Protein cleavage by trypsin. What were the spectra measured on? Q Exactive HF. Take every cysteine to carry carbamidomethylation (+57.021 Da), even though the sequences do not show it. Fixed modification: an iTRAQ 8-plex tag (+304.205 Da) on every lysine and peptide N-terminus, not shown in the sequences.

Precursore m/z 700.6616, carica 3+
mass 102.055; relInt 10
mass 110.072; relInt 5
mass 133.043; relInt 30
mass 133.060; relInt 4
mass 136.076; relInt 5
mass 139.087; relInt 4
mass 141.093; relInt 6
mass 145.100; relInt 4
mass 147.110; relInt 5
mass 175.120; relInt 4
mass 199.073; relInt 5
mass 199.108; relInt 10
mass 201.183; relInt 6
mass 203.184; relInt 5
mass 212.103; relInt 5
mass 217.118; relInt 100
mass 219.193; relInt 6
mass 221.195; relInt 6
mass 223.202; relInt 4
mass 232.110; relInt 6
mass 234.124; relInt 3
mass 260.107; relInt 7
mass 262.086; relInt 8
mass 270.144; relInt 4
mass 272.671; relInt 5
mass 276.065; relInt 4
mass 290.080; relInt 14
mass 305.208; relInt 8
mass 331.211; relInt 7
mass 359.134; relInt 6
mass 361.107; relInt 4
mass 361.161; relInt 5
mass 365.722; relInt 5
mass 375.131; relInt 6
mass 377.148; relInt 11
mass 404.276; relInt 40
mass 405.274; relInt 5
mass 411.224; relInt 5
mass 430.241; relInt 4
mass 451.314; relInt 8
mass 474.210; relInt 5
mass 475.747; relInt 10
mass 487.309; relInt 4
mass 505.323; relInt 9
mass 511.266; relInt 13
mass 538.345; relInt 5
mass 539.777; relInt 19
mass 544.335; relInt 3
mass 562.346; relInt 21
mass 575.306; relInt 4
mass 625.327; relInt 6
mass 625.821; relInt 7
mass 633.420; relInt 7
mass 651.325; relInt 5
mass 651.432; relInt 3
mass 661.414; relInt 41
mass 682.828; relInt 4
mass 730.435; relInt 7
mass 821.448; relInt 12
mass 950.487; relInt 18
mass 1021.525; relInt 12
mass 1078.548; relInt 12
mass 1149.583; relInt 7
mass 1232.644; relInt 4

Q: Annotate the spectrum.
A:
217.118  y2+ +PT
377.148  y3+ +C
404.276  b1+ +V
505.323  b2+ +T
562.346  b3+ +G
661.414  b4+ +V
821.448  b5+ +C
950.487  b6+ +E
1021.525  b7+ +A
1078.548  b8+ +G
1149.583  b9+ +A
102.055  y1-H2O+
199.108  y2-H2O+
359.134  y3-H2O+
487.309  b2-H2O+
544.335  b3-H2O+
633.420  a4+
232.110  int VC-CO
260.107  int VC
262.086  int TC
276.065  int DC
290.080  int CE
375.131  int VDC
133.043  immonium C(cam)

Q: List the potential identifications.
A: VTGVCEAGATCVVDCPT (firm, 99%)

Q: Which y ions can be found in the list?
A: y2 and y3.

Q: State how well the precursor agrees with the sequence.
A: The calculated m/z equals 700.6619; accordingly, the error equals -0.5 ppm.

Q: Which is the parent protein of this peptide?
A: Peritrophin-44-like protein (C7M84_008577, A0A3R7P1R8), residues 203 to 219.

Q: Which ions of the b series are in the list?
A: b1, b2, b3, b4, b5, b6, b7, b8 and b9.